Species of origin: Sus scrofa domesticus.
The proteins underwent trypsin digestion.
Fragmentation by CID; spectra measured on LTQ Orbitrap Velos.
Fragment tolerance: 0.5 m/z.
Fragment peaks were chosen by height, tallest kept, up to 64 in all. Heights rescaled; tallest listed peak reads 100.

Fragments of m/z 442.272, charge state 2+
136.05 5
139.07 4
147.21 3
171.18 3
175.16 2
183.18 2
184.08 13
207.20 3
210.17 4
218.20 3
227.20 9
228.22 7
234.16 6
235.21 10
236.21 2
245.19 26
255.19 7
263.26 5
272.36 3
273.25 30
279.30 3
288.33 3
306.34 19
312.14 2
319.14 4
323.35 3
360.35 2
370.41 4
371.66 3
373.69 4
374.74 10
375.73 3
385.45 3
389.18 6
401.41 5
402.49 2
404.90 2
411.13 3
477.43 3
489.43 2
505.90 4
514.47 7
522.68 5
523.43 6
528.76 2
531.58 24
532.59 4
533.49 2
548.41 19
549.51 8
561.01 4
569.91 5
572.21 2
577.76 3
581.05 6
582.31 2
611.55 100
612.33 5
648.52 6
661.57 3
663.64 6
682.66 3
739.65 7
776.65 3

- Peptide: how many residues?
  Peptide length = 9 residues.

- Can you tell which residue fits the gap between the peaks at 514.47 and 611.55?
  That is a gap of 97.08, so it matches proline (P) (residue mass 97.05).

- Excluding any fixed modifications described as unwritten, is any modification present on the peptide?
  Nope.

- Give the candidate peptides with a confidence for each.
  GSGAPILLR [almost certain]

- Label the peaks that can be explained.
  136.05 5 unassigned
139.07 4 unassigned
147.21 3 unassigned
171.18 3 unassigned
175.16 2 y1
183.18 2 unassigned
184.08 13 b3-H2O
207.20 3 unassigned
210.17 4 unassigned
218.20 3 unassigned
227.20 9 unassigned
228.22 7 unassigned
234.16 6 unassigned
235.21 10 unassigned
236.21 2 unassigned
245.19 26 a4
255.19 7 b4-H2O
263.26 5 unassigned
272.36 3 unassigned
273.25 30 b4
279.30 3 unassigned
288.33 3 y2
306.34 19 y5(2+)
312.14 2 unassigned
319.14 4 unassigned
323.35 3 unassigned
360.35 2 unassigned
370.41 4 unassigned
371.66 3 unassigned
373.69 4 unassigned
374.74 10 unassigned
375.73 3 unassigned
385.45 3 unassigned
389.18 6 unassigned
401.41 5 y3
402.49 2 unassigned
404.90 2 unassigned
411.13 3 unassigned
477.43 3 unassigned
489.43 2 unassigned
505.90 4 unassigned
514.47 7 y4
522.68 5 unassigned
523.43 6 unassigned
528.76 2 unassigned
531.58 24 unassigned
532.59 4 unassigned
533.49 2 unassigned
548.41 19 unassigned
549.51 8 unassigned
561.01 4 unassigned
569.91 5 unassigned
572.21 2 unassigned
577.76 3 unassigned
581.05 6 unassigned
582.31 2 unassigned
611.55 100 y5
612.33 5 unassigned
648.52 6 unassigned
661.57 3 unassigned
663.64 6 unassigned
682.66 3 y6
739.65 7 y7
776.65 3 unassigned